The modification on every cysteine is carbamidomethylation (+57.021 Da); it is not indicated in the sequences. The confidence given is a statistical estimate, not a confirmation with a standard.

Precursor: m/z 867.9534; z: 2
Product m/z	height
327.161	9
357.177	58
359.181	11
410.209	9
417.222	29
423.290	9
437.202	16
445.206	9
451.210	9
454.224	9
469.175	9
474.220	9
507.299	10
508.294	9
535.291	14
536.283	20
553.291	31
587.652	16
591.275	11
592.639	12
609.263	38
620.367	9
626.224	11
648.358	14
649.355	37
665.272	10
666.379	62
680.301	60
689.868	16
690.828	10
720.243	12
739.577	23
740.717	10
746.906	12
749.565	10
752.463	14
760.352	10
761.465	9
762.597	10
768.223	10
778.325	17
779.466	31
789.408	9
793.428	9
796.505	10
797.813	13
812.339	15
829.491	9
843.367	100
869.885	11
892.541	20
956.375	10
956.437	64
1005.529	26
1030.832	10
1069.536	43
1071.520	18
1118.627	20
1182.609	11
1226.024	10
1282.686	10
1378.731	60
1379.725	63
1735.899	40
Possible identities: {"ENLPVIILYAEM[Oxidation]GTR": "98%"}
Formula: C77H127N19O24S | Precursor error: -5.7 ppm | Intensity explained: 59% | Bond coverage: 8 of 14 | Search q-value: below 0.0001 | Species: Bos taurus
Peak identities: 609.263 [y5]; 680.301 [y6]; 843.367 [y7]; 956.437 [y8]; 1069.536 [y9]; 1182.609 [y10]; 1378.731 [y12]; 689.868 [y12²⁺]; 357.177 [b3]; 454.224 [b4]; 553.291 [b5]; 666.379 [b6]; 779.466 [b7]; 892.541 [b8]; 1005.529 [y9-CH4SO]; 437.202 [b4-NH3]; 535.291 [b5-H2O]; 648.358 [b6-H2O]; 649.355 [b6-NH3]; 761.465 [b7-H2O]; 1379.725 [y12 iso1]

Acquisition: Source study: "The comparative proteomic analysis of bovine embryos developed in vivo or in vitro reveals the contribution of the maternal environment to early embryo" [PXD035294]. This one is from Bos taurus. The sample: material: pool of 4 embryos; time: 4-6 cell stage. Digested with trypsin. Measurements were performed with timsTOF as the instrument.